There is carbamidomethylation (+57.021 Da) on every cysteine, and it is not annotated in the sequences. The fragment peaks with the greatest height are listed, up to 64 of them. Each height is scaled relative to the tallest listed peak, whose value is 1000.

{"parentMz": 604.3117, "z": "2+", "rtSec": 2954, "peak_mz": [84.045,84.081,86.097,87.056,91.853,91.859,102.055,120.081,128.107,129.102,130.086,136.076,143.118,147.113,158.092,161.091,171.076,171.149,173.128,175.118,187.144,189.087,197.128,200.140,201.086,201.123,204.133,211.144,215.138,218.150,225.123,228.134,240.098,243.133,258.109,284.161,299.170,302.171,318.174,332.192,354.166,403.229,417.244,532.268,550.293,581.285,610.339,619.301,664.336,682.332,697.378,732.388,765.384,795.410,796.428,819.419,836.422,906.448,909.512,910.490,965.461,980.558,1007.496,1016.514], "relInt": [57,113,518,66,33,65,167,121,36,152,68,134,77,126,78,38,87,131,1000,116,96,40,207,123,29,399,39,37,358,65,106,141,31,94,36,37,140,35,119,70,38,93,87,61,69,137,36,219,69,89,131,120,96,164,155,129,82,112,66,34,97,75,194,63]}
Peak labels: y1 = 147.113, y2 = 204.133, y3 = 318.174, y4 = 417.244, y5 = 532.268, y6 = 619.301, y7 = 732.388, y8 = 819.419, y9 = 906.448, y10 = 1007.496, b2 = 201.123, b3 = 302.171, y1-18 = 129.102, y1-17 = 130.086, b3-18 = 284.161, a2 = 173.128, internal TS-28 = 161.091, internal TS-18 = 171.076, internal IT-28 = 187.144, internal TS = 189.087, internal IT-18 = 197.128, internal IT = 215.138, imm(K-17) = 84.081, imm(L/I) = 86.097, imm(N) = 87.056
Candidate sequences:
* SITSSLSDVNGK: 99%
Error: -0.3 ppm
Intensity explained: 57%
Backbone bonds with an ion: 10 of 11
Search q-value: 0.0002
Taxon: Saccharomyces cerevisiae
Measured neutral mass: 1206.609 Da

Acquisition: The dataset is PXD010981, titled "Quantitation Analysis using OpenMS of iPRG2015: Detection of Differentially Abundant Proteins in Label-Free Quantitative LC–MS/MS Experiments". The analysed material came from Saccharomyces cerevisiae. Sample conditions: strain: S288c (ATCC 204508); material: tryptic digest of whole cells with spiked-in protein digests; spike-in mixture: sample 1. The digesting enzyme was trypsin. Fragmentation was carried out by HCD, with Q Exactive as the instrument.